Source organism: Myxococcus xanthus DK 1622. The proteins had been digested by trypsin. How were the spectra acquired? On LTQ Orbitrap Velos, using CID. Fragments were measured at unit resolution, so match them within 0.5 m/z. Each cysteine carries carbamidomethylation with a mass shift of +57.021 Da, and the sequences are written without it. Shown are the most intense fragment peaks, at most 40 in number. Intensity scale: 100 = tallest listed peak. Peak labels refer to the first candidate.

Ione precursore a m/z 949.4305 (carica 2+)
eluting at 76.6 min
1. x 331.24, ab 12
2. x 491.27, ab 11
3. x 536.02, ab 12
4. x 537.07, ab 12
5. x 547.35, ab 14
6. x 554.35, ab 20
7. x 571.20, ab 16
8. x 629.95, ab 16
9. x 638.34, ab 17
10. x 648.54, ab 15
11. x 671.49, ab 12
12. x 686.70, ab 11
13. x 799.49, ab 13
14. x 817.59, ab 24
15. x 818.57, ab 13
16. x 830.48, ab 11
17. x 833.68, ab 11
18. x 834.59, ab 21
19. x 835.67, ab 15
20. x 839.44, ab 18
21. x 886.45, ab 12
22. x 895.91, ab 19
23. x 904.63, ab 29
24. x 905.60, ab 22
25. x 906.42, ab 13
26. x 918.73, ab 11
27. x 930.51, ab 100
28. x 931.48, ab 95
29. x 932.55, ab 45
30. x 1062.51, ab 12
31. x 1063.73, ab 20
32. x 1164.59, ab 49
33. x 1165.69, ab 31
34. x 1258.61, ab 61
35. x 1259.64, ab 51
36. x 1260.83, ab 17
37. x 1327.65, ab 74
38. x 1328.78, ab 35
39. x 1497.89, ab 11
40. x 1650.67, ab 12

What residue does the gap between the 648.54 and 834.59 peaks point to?
The step is 186.05; tryptophan (W) has residue mass 186.08 and matches it.

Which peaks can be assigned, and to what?
- y5, 547.35
- y6, 648.54
- y7, 834.59
- y9, 1063.73
- y10, 1164.59
- y11, 1327.65
- y13, 1497.89
- b6, 571.20
- b15, 1650.67
- b6-NH3, 554.35
- y7-NH3 or b8-H2O, 817.59
- y7 isotope, 835.67
- y10 isotope, 1165.69
- y11 isotope, 1328.78

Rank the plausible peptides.
DGNNGLYTNDWTLADTK
Probability: 99%

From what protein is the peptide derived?
Peptidase M1 membrane alanine aminopeptidase domain-containing protein (MXAN_3159, Q1D7L1), residues 460 to 476.

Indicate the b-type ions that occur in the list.
b6 and b15.